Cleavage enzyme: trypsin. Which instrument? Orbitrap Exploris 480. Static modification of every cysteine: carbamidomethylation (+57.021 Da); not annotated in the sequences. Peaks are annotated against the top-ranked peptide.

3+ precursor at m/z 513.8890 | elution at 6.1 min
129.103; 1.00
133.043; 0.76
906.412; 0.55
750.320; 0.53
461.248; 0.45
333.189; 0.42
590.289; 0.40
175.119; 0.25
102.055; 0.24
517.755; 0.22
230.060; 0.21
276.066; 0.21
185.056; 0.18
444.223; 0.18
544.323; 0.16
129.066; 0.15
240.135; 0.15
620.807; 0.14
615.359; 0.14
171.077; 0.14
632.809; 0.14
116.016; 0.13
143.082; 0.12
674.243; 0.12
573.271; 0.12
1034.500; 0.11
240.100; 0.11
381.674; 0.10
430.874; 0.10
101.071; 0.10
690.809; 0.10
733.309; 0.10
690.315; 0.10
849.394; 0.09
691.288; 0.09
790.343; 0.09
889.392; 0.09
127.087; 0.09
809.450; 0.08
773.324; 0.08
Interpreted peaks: 175.12: y1 +R, 333.19: y3 +GT, 461.25: y4 +Q, 590.29: y5 +E, 750.32: y6 +C, 849.39: y7 +V, 906.41: y8 +G, 1034.50: y9 +K, 517.76: y9++, 632.81: y11++ +TE, 690.32: y12++ +D, 276.07: b2 +CD, 790.34: b7, 444.22: y4-NH3, 889.39: y8-NH3, 674.24: b6-NH3, 773.32: b7-NH3, 133.04: a1, 101.07: immonium Q, 102.06: immonium E
Peptide: CDTEKGVCEQGTR
Est. probability: 0.99
Next best: none in contention
Formula: C58H98N20O25S2
Monoisotopic mass: 1538.6453 Da
Bond coverage: 10 of 12
Stretches of unproven order: T3-E4, G11-T12